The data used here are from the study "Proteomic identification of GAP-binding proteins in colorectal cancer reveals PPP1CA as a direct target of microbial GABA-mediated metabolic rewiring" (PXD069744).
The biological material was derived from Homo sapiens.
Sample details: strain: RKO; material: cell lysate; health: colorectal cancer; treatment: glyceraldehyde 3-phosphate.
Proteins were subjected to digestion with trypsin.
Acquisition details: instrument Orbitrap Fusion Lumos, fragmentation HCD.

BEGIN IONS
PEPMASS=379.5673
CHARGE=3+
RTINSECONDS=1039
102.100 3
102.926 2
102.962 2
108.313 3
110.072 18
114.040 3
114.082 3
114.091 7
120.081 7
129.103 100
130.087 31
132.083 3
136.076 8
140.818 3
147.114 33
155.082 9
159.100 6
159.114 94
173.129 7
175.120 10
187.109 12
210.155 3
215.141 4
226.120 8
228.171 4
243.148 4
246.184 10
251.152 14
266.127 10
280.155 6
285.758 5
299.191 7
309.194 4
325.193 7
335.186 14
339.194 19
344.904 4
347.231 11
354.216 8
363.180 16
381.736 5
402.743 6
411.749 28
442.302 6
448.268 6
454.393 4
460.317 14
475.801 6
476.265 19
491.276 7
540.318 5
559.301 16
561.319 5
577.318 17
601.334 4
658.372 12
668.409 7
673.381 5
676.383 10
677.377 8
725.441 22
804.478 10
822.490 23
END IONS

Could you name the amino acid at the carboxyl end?
Lysine (K).

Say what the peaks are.
y1: 147.114
y2: 246.184
y3: 347.231
y4: 460.317
y5^2: 299.191
y6: 668.409
y7: 725.441
y8: 822.490
y8^2: 411.749
y9^2: 475.801
b2: 187.109
b6: 540.318
b7: 677.377
b7^2: 339.194
y1-H2O: 129.103
y1-NH3: 130.087
y2-H2O: 228.171
y4-H2O: 442.302
y7-H2O^2: 354.216
y8-H2O: 804.478
y8-H2O^2: 402.743
a2: 159.114
internal-PG: 155.082
internal-LT: 215.141
internal-PGA: 226.120
internal-HL: 251.152
internal-GAH: 266.127
internal-PGAH: 363.180
internal-PGAHL: 476.265
internal-PGAHLT: 577.318
immonium H: 110.072

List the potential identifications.
SVKPGAHLTVK
Confidence in the match: 99%